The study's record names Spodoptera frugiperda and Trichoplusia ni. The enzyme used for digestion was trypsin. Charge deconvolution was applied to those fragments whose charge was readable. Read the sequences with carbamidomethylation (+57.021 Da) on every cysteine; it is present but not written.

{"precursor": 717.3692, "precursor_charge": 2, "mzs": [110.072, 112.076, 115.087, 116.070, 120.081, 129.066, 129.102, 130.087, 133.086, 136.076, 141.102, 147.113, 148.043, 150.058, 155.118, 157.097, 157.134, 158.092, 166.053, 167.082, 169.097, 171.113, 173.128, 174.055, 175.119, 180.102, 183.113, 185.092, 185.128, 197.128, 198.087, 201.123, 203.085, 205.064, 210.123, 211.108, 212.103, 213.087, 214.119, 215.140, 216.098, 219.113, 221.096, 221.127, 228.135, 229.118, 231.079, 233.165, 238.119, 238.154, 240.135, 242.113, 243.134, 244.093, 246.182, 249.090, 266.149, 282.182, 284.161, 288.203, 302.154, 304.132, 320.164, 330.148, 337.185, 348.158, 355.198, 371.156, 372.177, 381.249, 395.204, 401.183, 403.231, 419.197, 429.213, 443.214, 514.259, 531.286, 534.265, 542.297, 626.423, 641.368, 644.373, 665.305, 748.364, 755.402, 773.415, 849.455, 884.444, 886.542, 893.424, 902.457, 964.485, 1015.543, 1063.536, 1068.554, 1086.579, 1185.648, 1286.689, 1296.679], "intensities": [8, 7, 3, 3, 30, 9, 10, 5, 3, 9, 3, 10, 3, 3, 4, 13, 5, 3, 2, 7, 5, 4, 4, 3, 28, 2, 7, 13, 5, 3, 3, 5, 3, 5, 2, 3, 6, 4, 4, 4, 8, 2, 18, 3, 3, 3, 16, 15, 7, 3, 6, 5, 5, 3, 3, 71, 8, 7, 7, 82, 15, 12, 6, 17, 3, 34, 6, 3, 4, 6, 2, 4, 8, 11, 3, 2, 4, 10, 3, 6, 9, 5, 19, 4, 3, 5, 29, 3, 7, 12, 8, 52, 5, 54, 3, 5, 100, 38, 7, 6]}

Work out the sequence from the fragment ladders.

The precursor's neutral mass is 1432.724 Da, given m/z 717.3692 and charge 2+.

y series, reading in from the C-terminus, initial value water plus a proton (19.018):
y1 175.119: +156.101 = R
y2 288.203: +113.084 = L/I
y3 403.231: +115.028 = D
y4 531.286: +128.055 = Q
y5 644.373: +113.087 = L/I
y6 773.415: +129.042 = E
y7 902.457: +129.042 = E
y8 1015.543: +113.086 = L/I
y9 1086.579: +71.036 = A
y10 1185.648: +99.069 = V
y11 1286.689: +101.041 = T
Taking the last y ion from MH+ leaves 147.04 = M(+15.99)

b ladder, read from the N-terminal end, beginning with a proton (1.007):
b2 249.090: +248.083 = a mass that would fit M(+15.99) + T
b3 348.158: +99.068 = V
b4 419.197: +71.039 = A

matched_peptide = M[Oxidation]TVALEELQDLR; calculated_mass = 1432.723 Da. The ladders do not distinguish L from I.

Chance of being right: 99%
Assigned peaks:
157.134  int AL-CO
158.092  y1-NH3
171.113  int VA
173.128  int TV-CO
175.119  y1
183.113  int TV-H2O
185.092  b2-CH4SO
185.128  int AL
201.123  int TV
215.140  int LE-CO
216.098  int QD-CO
221.096  a2
229.118  int DL
231.079  b2-H2O
243.134  int LE
244.093  int QD
249.090  b2
284.161  b3-CH4SO
288.203  y2
320.164  a3
330.148  b3-H2O
348.158  b3
355.198  b4-CH4SO
372.177  int LEE
401.183  b4-H2O
403.231  y3
419.197  b4
443.214  int ALEE
514.259  y4-NH3
531.286  y4
644.373  y5
755.402  y6-H2O
773.415  y6
884.444  y7-H2O
902.457  y7
1015.543  y8
1086.579  y9
1185.648  y10
1286.689  y11